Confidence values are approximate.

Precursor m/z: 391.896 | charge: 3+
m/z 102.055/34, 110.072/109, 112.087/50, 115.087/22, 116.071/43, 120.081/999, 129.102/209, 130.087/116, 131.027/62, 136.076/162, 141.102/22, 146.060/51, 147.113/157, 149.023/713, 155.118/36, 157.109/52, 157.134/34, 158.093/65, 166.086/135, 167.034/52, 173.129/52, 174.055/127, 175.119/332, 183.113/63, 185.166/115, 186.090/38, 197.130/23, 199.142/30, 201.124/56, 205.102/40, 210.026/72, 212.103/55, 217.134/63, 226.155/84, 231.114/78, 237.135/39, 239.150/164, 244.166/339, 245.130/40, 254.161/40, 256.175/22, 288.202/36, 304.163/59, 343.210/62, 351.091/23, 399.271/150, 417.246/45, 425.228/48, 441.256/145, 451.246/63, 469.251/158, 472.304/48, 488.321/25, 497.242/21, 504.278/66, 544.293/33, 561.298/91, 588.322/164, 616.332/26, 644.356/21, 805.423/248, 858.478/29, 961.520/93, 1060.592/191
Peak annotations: y1 at 175.119, y2 at 304.163, y3 at 417.246, y4 at 504.278, y5 at 561.298, y7 at 805.423, y8 at 961.520, y9 at 1060.592, y1-H2O at 157.109, y1-NH3 at 158.093, a2 at 185.166, imm. E at 102.055, imm. R-NH3 at 112.087, imm. F at 120.081
Suggested sequence: LVRPFGSLER (near certain)
Mods: none | Molecular formula: C53H88N16O14 | Share of listed intensity explained: 36% | Backbone bonds with an ion: 8 of 9 | Species: Mus musculus | Neutral mass: 1172.666 Da

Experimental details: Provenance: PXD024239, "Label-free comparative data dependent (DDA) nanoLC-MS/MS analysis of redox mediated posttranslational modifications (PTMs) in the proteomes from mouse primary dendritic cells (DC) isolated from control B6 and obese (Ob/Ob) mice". The sample material stems from Mus musculus. The study asks whether obesity and type 2 diabetes-like metabolic conditions increase glycation, glycoxidation and carbonylation of proteins in antigen presenting cells. Dendritic cells were isolated from leptin-deficient Ob/Ob mice and age-matched C57BL/6 controls in biological triplicates, and label-free bottom-up proteomics mapped redox-mediated post-translational modifications. Cleavage enzyme: trypsin. Measurements were performed with Q Exactive HF as the instrument.